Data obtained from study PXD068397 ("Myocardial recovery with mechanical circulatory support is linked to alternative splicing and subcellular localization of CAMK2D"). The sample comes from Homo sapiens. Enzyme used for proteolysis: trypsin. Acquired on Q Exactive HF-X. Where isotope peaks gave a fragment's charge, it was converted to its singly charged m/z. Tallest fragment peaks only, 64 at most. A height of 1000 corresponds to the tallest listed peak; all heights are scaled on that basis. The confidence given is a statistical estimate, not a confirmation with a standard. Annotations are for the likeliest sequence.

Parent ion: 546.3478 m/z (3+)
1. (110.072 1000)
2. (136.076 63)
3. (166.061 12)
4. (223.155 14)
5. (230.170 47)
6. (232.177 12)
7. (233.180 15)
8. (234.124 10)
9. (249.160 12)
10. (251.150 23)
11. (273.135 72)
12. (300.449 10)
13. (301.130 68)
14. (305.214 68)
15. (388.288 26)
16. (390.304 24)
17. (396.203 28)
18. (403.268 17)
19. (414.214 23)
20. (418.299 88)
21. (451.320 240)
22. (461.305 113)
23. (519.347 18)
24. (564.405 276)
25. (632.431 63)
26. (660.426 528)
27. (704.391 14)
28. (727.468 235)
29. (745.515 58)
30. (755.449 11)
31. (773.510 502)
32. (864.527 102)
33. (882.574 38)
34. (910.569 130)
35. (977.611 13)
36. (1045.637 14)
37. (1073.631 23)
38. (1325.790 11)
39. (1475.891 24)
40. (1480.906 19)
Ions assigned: y1+ +K(tmtpro) = 451.320, y2+ +L = 564.405, y3+ +Y = 727.468, y4+ +H = 864.527, y5+ +L = 977.611, b1+ +(tmtpro)-L = 418.299, b3+ +EL = 660.426, b4+ +L = 773.510, b5+ +H = 910.569, b6+ +Y = 1073.631, a1+ = 390.304, a2+ = 519.347, a3+ = 632.431, a4+ = 745.515, a5+ = 882.574, a6+ = 1045.637, internal LH-CO = 223.155, internal LH = 251.150, internal HY-CO = 273.135, internal HY = 301.130, internal LHY = 414.214, Imm-H = 110.072, Imm-Y = 136.076, tag ion = 305.214
Proposed peptides:
1. (tmtpro)-LELLHYLK(tmtpro): confident
PTMs: a TMTpro tag on the N-terminus and a TMTpro tag on K8; Precursor error: +0.4 ppm; Matched intensity: 91%; Bond coverage: 6 of 7; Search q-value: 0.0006; From protein: Small ribosomal subunit protein mS29 (DAP3, P51398); Protein positions: 106-113; Taxon: Homo sapiens; Specificity: one end was not made by the enzyme; Stretches of unproven order: E2-L3